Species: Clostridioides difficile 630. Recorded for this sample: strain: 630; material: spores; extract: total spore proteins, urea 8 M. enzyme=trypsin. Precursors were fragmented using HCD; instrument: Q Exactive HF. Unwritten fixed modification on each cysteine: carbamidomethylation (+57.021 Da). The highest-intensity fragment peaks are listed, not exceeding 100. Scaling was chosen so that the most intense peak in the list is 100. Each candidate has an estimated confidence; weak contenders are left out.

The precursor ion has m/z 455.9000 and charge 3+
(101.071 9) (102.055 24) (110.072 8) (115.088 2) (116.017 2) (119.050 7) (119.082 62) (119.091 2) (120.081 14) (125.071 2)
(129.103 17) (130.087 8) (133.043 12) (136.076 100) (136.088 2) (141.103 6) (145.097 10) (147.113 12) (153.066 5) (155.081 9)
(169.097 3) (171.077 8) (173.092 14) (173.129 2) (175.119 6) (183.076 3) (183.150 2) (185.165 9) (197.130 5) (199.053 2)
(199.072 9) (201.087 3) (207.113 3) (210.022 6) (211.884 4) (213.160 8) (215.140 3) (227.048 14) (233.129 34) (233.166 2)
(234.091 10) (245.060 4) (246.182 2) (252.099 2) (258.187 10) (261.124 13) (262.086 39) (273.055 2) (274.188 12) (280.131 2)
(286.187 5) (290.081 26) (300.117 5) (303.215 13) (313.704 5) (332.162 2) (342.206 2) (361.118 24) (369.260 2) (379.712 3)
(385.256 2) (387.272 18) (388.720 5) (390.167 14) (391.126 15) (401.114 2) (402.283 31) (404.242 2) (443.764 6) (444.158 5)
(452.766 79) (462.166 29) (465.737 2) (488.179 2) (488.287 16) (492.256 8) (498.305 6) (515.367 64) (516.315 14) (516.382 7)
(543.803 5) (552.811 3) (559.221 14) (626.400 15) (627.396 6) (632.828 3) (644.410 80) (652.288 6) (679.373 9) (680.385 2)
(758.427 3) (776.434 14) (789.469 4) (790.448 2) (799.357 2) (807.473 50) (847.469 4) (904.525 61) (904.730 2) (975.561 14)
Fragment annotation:
ion	m/z
imm E	102.06
y1-18	129.10
y1-17	130.09
imm C(cam)	133.04
imm Y	136.08
internal AP-28	141.10
y1	147.11
internal AP	169.10
internal EA-28	173.09
internal EA-18	183.08
internal LV-28	185.17
internal EA	201.09
internal LV	213.16
internal PY-28	233.13
a2	234.09
y4^2+	258.19
internal PY	261.12
b2	262.09
y2-17	286.19
internal CE	290.08
y2	303.22
y5-18^2+	313.70
internal APY	332.16
internal ELV	342.21
internal CEA	361.12
internal LVR	369.26
y3-17	385.26
internal PYE	390.17
b3	391.13
y3	402.28
y6^2+	404.24
y7-18^2+	443.76
b4-18	444.16
y7^2+	452.77
b4	462.17
y8^2+	488.29
internal ELVR	498.31
y4	515.37
y9-18^2+	543.80
y9^2+	552.81
b5	559.22
y5-18	626.40
y10^2+	632.83
y5	644.41
y6-18	789.47
y6-17	790.45
y6	807.47
y7	904.53
y8	975.56
Match: TCEAPYELVRK
Confidence: 99%
Other candidates: none
Formula: C59H96N16O19S; Calculated mass: 1364.6758 Da; Matched intensity: 73%; Cleavages seen: 10 of 10; Protein match: UDP-N-acetylglucosamine 1-carboxyvinyltransferase (murA, Q18CL1); Species: Clostridioides difficile; Stretches of unproven order: none